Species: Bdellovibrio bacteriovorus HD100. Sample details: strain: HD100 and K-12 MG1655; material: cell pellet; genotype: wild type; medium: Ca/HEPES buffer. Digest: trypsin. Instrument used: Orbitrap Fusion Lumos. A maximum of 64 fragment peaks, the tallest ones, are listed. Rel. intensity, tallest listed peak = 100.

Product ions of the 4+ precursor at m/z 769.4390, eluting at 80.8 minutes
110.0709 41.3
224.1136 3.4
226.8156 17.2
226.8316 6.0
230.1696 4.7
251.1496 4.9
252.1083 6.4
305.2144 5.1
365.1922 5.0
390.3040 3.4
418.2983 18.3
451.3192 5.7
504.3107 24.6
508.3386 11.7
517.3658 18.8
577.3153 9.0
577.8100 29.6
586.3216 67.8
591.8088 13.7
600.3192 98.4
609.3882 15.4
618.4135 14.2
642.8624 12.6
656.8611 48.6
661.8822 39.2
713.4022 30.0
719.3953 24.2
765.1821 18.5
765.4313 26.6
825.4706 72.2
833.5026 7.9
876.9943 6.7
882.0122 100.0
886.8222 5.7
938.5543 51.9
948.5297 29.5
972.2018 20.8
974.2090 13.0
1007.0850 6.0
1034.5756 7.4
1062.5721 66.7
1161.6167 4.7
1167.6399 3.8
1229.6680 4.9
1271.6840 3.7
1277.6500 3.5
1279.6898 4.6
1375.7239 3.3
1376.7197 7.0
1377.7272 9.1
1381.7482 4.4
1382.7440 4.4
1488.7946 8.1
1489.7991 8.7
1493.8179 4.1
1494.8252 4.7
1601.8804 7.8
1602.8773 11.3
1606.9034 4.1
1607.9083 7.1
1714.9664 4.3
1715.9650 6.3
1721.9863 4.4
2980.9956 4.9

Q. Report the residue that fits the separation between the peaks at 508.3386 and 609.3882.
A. The gap amounts to 101.0496; the matching residue is threonine (T) at residue mass 101.0477.

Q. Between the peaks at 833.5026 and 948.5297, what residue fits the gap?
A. Observed 115.0271, residue mass 115.0269, matched to aspartate (D).

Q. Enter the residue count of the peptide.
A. 23 residues long.

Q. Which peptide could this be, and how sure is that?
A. [TMTpro]-LVTGGTDNHLILVDLSDREITGK[TMTpro], secure

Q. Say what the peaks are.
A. {"451.3192": "y(1)", "508.3386": "y(2)", "609.3882": "y(3)", "504.3107": "y(6)^2", "661.8822": "y(9)^2", "719.3953": "y(10)^2", "825.4706": "y(12)^2", "882.0122": "y(13)^2", "938.5543": "y(14)^2", "1007.0850": "y(15)^2", "1279.6898": "y(21)^2", "418.2983": "b(1)", "517.3658": "b(2)", "618.4135": "b(3)", "833.5026": "b(6)", "948.5297": "b(7)", "1062.5721": "b(8)", "600.3192": "b(9)^2", "656.8611": "b(10)^2", "713.4022": "b(11)^2", "876.9943": "b(14)^2", "591.8088": "b(9)-NH3^2", "390.3040": "a(1)", "1034.5756": "a(8)", "765.1821": "parent-NH3^4", "224.1136": "internal NH-CO", "251.1496": "internal HL", "252.1083": "internal NH", "365.1922": "internal NHL", "110.0709": "immonium H", "305.2144": "intact tag", "765.4313": "parent-NH3^4 iso1"}